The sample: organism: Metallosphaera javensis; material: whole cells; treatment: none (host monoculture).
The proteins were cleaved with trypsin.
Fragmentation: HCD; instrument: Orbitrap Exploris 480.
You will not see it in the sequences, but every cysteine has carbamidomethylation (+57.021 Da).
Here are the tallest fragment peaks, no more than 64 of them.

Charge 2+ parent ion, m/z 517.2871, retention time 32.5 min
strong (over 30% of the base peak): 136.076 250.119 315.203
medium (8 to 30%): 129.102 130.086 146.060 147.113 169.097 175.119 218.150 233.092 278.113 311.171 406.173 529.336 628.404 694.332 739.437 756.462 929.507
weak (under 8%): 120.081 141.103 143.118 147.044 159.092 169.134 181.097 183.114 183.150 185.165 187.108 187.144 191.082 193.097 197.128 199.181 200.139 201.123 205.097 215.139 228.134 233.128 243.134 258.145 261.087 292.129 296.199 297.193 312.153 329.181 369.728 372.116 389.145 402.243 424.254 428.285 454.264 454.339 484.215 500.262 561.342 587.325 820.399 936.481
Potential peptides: {"NYQVTIPAK": "very high"}
Formula: C47H76N12O14; Theoretical neutral mass: 1032.5604 Da; Error: -0.7 ppm; Matched intensity: 72%; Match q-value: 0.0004; Measured neutral mass: 1032.560 Da
Fragment annotation:
  147.113 y1
  218.150 y2
  315.203 y3
  428.285 y4
  529.336 y5
  628.404 y6
  756.462 y7
  278.113 b2
  406.173 b3
  129.102 y1-H2O
  130.086 y1-NH3
  200.139 y2-H2O
  201.123 y2-NH3
  297.193 y3-H2O
  739.437 y7-NH3
  369.728 y7-H2O^2+
  261.087 b2-NH3
  389.145 b3-NH3
  250.119 a2
  141.103 internal PA-CO
  169.097 internal PA
  187.144 internal TI-CO
  197.128 internal TI-H2O
  215.139 internal TI
  228.134 internal QV
  292.129 internal YQ
  311.171 internal QVT-H2O
  329.181 internal QVT
  136.076 imm Y